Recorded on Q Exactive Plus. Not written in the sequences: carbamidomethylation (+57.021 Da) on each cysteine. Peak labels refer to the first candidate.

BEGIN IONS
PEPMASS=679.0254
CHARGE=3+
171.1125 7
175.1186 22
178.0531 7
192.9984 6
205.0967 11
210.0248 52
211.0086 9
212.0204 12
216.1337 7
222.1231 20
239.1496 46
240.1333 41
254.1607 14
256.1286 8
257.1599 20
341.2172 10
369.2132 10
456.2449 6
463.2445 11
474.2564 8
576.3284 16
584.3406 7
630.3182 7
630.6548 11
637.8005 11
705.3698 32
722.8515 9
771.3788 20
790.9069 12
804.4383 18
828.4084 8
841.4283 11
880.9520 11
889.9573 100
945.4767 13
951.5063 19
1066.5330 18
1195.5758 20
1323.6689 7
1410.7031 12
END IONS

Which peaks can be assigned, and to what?
- 175.1186: y1 +R
- 463.2445: y3 +CK
- 576.3284: y4 +I
- 705.3698: y5 +E
- 804.4383: y6 +V
- 951.5063: y7 +F
- 1066.5330: y8 +D
- 1195.5758: y9 +E
- 1323.6689: y10 +K
- 1410.7031: y11 +S
- 790.9069: y13^2 +GL
- 841.4283: y14^2 +T
- 889.9573: y15^2 +P
- 257.1599: b2 +KQ
- 880.9520: y15-18^2
- 945.4767: y16-17^2
- 239.1496: b2-18
- 240.1333: b2-17
- 171.1125: internal GL
- 216.1337: internal SK
- 256.1286: internal PTG
- 369.2132: internal PTGL
- 456.2449: internal PTGLS
- 584.3406: internal PTGLSK

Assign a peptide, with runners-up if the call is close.
KQPTGLSKEDFVEICKR
Assignment confidence: almost certain, 99%

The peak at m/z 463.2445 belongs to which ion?
The annotation at m/z 463.2445 is y3, which stands for the last 3 residues (CKR), charge 1+.